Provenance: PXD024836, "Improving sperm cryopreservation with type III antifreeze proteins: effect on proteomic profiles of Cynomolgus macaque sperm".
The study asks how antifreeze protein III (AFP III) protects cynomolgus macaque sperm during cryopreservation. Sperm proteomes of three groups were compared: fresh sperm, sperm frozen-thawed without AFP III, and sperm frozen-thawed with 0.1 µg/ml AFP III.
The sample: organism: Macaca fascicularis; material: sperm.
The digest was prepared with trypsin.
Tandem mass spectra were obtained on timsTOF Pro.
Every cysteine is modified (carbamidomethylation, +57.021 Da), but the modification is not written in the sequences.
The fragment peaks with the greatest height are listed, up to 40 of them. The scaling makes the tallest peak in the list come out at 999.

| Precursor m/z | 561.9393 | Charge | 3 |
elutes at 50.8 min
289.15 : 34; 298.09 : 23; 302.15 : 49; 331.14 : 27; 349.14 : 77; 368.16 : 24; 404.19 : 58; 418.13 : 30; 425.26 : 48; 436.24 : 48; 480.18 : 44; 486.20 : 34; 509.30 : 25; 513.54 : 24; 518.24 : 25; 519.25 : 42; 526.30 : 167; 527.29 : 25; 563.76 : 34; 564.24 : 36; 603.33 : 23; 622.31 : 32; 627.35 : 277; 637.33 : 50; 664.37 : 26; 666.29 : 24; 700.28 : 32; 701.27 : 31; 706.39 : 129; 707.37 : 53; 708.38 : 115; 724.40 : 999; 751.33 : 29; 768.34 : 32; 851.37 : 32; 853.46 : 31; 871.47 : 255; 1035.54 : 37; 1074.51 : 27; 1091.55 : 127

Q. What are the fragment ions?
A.
- y3, 425.26
- y4, 526.30
- y5, 627.35
- y6, 724.40
- y7, 871.47
- y7++, 436.24
- y9, 1091.55
- b3, 349.14
- b4, 480.18
- y6-H2O, 706.39
- y6-NH3, 707.37
- y7-H2O, 853.46
- y9-NH3, 1074.51
- b3-H2O, 331.14
- GYF internal, 368.16

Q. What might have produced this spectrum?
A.
#1 FSNMLGYFPTTIHR - 0.99

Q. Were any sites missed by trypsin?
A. None.